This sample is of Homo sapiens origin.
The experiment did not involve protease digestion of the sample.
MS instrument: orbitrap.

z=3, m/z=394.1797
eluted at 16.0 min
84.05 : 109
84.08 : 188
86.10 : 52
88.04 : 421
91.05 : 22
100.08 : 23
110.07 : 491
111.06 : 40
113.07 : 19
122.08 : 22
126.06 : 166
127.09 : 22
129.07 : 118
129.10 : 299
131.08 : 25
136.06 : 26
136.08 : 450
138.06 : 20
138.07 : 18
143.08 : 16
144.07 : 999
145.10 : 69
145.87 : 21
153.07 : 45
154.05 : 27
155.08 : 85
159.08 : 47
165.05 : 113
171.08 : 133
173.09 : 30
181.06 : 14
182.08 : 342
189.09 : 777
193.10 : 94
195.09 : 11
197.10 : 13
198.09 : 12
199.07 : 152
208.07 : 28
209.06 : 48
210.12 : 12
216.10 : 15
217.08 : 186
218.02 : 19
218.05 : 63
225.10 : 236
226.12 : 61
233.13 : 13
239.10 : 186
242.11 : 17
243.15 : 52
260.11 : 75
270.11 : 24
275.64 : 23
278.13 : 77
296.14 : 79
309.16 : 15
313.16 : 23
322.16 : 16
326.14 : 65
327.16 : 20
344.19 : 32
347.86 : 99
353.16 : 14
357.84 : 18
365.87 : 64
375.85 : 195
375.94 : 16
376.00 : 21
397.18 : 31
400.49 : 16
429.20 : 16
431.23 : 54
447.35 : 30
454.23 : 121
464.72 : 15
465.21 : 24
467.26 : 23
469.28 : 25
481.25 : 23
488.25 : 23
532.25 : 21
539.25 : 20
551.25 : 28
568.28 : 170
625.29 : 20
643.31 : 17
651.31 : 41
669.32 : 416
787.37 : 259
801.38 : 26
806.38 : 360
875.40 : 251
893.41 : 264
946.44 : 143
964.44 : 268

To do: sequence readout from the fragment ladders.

The precursor's neutral mass is 1179.517 Da, given m/z 394.1797 and charge 3+.

y-ion ladder, read starting at the C-terminus, from H2O plus a proton (19.018):
y1 182.08: +163.06 = Y
y2 239.10: +57.02 = G
y4 454.23: +215.13 = a gap (could be K + S, in either order)
y5 568.28: +114.05 = N
y6 669.32: +101.04 = T
y7 806.38: +137.06 = H
y8 893.41: +87.03 = S
y9 964.44: +71.03 = A
From the last y ion to the intact peptide (MH+): 216.08 = a gap (could be C + L/I, or D + T, or E + S, in either order)

Putting the steps together: [gap 216.08]ASHTN[gap 215.13]GY. This is not a full sequence.

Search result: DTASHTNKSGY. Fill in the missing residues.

DT weighs 216.075, for the gap of 216.08.
KS weighs 215.127, for the gap of 215.13.
The peptide's calculated mass is 1179.516 Da.

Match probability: 99%
Labelled peaks: K-NH3 immonium (84.08), a1 (88.04), H immonium (110.07), internal-AS-CO (131.08), Y immonium (136.08), internal-TA-CO (145.10), internal-TA-H2O (155.08), internal-AS (159.08), internal-TA (173.09), y1 (182.08), a2 (189.09), internal-SH-CO (197.10), internal-TN-H2O (198.09), b2-H2O (199.07), internal-TN (216.10), b2 (217.08), internal-SH (225.10), y2 (239.10), internal-NK (243.15), b3-H2O (270.11), internal-ASH-H2O (278.13), internal-ASH (296.14), internal-TNK (344.19), internal-HTN (353.16), internal-TASH (397.18), internal-TNKS (431.23), y4 (454.23), internal-HTNK (481.25), y5-NH3 (551.25), y5 (568.28), y6-H2O (651.31), y6 (669.32), y7 (806.38), y8-H2O (875.40), y8 (893.41), y9-H2O (946.44), y9 (964.44)